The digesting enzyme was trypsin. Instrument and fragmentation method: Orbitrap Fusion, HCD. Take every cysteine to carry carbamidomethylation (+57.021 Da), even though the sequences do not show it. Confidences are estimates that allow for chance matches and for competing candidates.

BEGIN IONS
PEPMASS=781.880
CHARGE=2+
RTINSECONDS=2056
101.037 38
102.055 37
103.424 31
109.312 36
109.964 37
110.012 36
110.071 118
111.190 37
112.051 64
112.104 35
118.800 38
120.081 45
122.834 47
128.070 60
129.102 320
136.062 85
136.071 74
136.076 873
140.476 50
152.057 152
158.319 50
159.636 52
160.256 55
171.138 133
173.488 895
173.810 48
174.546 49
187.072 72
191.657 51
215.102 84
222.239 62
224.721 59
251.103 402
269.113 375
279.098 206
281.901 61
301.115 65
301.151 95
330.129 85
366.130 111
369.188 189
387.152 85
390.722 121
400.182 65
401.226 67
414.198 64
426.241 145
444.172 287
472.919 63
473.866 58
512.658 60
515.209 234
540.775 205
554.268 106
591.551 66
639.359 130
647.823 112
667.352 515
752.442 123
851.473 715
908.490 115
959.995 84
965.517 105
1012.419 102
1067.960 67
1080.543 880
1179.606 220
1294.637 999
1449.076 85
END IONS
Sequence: RPDGQILAGGDVDYS
P(correct): 0.99
Formula: C66H103N19O25; Monoisotopic mass: 1561.7372 Da; Share of listed intensity explained: 61%; Backbone bonds with an ion: 10 of 14; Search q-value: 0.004; Termini: one end was not made by the enzyme
Matched peaks: 136.076 immonium Y, 215.102 int DV, 251.103 y2-H2O, 269.113 y2, 279.098 int DY, 301.115 int DGQ, 330.129 int DVD, 366.130 y3-H2O, 369.188 b3, 387.152 int GDVD, 390.722 b7++, 414.198 int DGQI, 426.241 b8++, 540.775 b11++, 554.268 b5, 639.359 a6, 647.823 b13++, 667.352 b6, 851.473 b8, 908.490 b9, 965.517 b10, 1080.543 b11, 1179.606 b12, 1294.637 b13